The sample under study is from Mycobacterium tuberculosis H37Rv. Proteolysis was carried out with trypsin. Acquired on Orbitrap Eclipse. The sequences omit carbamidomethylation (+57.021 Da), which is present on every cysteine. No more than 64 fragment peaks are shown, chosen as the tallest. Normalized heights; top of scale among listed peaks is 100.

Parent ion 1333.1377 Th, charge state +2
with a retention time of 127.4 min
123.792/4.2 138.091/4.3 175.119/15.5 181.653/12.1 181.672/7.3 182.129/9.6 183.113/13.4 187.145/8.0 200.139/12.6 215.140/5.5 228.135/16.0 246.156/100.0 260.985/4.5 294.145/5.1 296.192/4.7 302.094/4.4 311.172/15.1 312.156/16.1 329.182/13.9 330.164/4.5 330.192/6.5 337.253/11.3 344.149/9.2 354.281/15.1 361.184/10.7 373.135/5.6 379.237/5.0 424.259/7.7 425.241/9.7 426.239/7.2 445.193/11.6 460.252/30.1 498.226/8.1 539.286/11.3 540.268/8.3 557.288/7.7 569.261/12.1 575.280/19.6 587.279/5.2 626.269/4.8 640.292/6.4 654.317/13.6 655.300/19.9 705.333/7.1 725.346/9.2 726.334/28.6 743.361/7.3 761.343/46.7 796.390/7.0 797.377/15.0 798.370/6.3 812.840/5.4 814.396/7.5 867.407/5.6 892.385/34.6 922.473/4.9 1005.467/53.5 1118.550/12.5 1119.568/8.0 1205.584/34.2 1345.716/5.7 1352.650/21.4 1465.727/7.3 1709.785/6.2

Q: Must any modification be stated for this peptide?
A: No, none.

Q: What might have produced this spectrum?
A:
* QVTLDDAAAADELFSILMGEDVDAR: 99%

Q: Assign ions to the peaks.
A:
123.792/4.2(unassigned) 138.091/4.3(unassigned) 175.119/15.5(y1) 181.653/12.1(unassigned) 181.672/7.3(unassigned) 182.129/9.6(unassigned) 183.113/13.4(unassigned) 187.145/8.0(internal TL-CO) 200.139/12.6(a2) 215.140/5.5(internal TL) 228.135/16.0(b2) 246.156/100.0(y2) 260.985/4.5(unassigned) 294.145/5.1(unassigned) 296.192/4.7(unassigned) 302.094/4.4(unassigned) 311.172/15.1(b3-H2O) 312.156/16.1(b3-NH3) 329.182/13.9(b3) 330.164/4.5(internal TLD) 330.192/6.5(unassigned) 337.253/11.3(unassigned) 344.149/9.2(unassigned) 354.281/15.1(unassigned) 361.184/10.7(y3) 373.135/5.6(internal DDAA) 379.237/5.0(unassigned) 424.259/7.7(b4-H2O) 425.241/9.7(b4-NH3) 426.239/7.2(unassigned) 445.193/11.6(internal TLDD) 460.252/30.1(y4) 498.226/8.1(unassigned) 539.286/11.3(b5-H2O) 540.268/8.3(b5-NH3) 557.288/7.7(b5) 569.261/12.1(unassigned) 575.280/19.6(y5) 587.279/5.2(unassigned) 626.269/4.8(unassigned) 640.292/6.4(unassigned) 654.317/13.6(b6-H2O) 655.300/19.9(b6-NH3) 705.333/7.1(unassigned) 725.346/9.2(b7-H2O) 726.334/28.6(b7-NH3) 743.361/7.3(b7) 761.343/46.7(y7) 796.390/7.0(b8-H2O) 797.377/15.0(b8-NH3) 798.370/6.3(unassigned) 812.840/5.4(unassigned) 814.396/7.5(b8) 867.407/5.6(unassigned) 892.385/34.6(y8) 922.473/4.9(unassigned) 1005.467/53.5(y9) 1118.550/12.5(y10) 1119.568/8.0(unassigned) 1205.584/34.2(y11) 1345.716/5.7(unassigned) 1352.650/21.4(y12) 1465.727/7.3(y13) 1709.785/6.2(unassigned)

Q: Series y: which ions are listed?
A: y1, y2, y3, y4, y5, y7, y8, y9, y10, y11, y12 and y13.